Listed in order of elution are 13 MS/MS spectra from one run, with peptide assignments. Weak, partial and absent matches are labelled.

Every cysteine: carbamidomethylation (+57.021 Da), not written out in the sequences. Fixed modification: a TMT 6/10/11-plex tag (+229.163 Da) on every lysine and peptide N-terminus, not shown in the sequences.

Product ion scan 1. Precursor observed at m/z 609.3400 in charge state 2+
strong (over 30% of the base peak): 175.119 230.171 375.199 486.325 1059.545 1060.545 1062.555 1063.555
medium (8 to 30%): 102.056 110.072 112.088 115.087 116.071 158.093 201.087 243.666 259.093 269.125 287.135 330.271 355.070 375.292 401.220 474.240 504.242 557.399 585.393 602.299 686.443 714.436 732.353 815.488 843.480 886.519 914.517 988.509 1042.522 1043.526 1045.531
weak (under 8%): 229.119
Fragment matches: none
Putative peptide: none found

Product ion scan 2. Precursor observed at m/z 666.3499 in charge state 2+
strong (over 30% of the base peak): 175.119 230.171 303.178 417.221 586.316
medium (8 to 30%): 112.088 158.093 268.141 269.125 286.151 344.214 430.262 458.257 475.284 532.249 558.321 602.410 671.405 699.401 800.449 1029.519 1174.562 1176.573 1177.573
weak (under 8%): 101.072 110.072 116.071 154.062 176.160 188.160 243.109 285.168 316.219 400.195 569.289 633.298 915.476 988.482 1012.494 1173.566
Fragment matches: none
Putative peptide: no confident match

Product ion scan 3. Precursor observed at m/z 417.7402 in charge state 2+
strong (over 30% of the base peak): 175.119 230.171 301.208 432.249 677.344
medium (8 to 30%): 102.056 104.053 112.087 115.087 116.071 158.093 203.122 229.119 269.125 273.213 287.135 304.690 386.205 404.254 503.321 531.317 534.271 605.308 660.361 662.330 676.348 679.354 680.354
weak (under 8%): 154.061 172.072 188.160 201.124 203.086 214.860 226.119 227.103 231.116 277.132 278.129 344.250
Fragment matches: none
Putative peptide: no peptide assigned

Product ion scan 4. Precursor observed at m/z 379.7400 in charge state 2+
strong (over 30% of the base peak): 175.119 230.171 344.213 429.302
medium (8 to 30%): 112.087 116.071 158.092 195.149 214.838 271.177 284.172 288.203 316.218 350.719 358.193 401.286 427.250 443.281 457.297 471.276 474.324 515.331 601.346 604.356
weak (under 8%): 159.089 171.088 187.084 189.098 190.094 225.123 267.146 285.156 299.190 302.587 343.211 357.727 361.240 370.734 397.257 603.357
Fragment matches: none
Putative peptide: unknown

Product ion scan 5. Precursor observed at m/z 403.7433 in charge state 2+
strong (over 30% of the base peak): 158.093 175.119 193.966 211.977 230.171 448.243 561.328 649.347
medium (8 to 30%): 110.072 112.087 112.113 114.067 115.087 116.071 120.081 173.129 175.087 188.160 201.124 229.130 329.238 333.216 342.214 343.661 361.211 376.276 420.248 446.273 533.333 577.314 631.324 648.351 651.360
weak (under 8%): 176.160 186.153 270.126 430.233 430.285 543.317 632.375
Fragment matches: none
Putative peptide: unassigned

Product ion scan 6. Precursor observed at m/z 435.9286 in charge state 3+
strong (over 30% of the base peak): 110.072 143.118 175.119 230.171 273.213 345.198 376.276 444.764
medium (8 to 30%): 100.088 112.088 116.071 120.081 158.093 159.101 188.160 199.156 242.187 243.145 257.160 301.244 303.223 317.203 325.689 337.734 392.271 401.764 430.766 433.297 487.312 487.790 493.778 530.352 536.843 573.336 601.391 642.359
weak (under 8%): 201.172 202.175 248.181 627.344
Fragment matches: none
Putative peptide: unidentified

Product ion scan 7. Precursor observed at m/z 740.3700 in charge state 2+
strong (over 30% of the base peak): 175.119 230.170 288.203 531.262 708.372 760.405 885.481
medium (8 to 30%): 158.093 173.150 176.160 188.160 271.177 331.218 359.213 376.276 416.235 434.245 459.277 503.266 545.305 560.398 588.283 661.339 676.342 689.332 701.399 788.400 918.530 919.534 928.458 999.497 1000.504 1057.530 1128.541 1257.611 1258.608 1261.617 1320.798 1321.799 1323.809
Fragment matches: none
Putative peptide: unidentified

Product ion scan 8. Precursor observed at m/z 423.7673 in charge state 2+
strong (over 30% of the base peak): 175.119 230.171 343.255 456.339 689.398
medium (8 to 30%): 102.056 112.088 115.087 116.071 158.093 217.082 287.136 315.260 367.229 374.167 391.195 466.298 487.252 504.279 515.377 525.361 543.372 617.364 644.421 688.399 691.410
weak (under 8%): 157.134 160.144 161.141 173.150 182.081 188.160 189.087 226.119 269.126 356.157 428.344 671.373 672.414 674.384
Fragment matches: none
Putative peptide: unassigned

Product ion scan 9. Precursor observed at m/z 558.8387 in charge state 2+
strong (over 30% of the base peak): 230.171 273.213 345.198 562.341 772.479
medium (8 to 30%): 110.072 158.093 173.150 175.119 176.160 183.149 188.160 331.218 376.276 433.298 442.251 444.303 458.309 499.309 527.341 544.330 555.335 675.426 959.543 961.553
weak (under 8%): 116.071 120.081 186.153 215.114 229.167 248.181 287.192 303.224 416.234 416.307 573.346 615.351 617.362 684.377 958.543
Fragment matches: none
Putative peptide: no confident match

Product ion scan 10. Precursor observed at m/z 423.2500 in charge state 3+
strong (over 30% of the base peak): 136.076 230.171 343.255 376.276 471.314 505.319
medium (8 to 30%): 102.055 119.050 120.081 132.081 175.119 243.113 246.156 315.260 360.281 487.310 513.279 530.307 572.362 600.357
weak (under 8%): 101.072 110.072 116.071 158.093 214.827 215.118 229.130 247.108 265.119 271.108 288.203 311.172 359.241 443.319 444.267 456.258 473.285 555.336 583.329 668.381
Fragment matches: none
Putative peptide: no peptide assigned

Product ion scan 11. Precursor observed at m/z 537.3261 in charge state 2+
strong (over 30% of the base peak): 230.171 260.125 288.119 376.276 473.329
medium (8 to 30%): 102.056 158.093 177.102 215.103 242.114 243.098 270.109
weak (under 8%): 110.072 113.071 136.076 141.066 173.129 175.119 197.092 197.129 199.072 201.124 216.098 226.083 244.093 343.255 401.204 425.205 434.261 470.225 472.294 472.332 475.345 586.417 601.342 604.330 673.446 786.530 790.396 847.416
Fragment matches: none
Putative peptide: no peptide assigned

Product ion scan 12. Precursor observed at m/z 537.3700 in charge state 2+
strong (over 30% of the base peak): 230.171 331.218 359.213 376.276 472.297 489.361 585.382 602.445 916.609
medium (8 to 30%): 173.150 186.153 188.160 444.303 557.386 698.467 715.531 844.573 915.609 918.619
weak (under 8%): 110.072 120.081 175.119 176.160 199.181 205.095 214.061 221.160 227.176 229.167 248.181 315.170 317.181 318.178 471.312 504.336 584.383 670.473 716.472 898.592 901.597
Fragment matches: none
Putative peptide: no peptide assigned

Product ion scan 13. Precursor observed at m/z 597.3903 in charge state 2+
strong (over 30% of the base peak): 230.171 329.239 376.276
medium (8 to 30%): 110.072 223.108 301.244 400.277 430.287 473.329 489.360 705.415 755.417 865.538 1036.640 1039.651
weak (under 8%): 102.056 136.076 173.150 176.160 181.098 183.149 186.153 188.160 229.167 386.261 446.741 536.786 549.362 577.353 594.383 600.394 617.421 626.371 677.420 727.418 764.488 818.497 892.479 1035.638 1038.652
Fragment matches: none
Putative peptide: unassigned

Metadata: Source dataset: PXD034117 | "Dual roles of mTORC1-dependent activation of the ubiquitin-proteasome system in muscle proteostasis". organism=Mus musculus. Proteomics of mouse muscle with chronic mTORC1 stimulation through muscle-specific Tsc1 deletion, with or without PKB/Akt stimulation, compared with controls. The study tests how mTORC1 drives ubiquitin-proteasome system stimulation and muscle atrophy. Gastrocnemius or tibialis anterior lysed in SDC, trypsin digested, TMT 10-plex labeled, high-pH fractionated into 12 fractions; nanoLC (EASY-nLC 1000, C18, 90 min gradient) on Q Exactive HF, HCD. Sample details: material: skeletal muscle. Digestion protease: trypsin. The instrument was Q Exactive HF.